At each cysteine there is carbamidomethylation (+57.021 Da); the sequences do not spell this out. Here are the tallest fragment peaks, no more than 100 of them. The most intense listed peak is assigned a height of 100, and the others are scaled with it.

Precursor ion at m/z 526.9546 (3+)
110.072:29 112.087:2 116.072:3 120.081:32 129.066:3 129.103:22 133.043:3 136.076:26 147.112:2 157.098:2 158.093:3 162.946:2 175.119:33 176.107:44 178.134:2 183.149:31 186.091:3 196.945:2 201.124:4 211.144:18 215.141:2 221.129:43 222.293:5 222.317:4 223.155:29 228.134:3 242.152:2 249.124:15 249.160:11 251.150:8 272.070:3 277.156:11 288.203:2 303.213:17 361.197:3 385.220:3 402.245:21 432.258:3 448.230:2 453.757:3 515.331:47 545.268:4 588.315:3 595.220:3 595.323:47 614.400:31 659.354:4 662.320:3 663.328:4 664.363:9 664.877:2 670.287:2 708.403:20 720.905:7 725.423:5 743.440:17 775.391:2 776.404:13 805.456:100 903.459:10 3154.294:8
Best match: KKYGAQCEVINLR (confidence 0.99)
Modified residues: only the fixed ones
Molecular formula: C68H115N21O20S
Monoisotopic mass: 1577.8348 Da
Bond coverage: 7 of 12
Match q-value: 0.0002
From protein: Pyruvate dehydrogenase E1 component subunit beta (BJF96_g3642, A0A2J8DTF1)
Location: 277-289
Observed mass: 1577.842 Da
Explained peaks:
mz,ion
112.087,immonium R-NH3
129.103,b2++
133.043,immonium C(cam)
136.076,immonium Y
158.093,y1-NH3
175.119,y1
288.203,y2
385.220,y3-NH3
402.245,y3
515.331,y4
614.400,y5
659.354,b6-NH3
725.423,y6-H2O
743.440,y6

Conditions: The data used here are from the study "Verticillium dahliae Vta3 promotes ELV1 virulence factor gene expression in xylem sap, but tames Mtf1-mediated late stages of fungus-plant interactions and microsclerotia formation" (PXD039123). Sample source (organism): Verticillium dahliae JR2. Recorded for this sample: strain: JR2; material: mycelium; medium: potato dextrose medium; time: 5 days growth; extract: GFP-Trap pull-down eluate. Protease for the digest: trypsin. The instrument in this experiment was Q Exactive HF. The software merged each recognised isotope cluster into one peak at charge 1.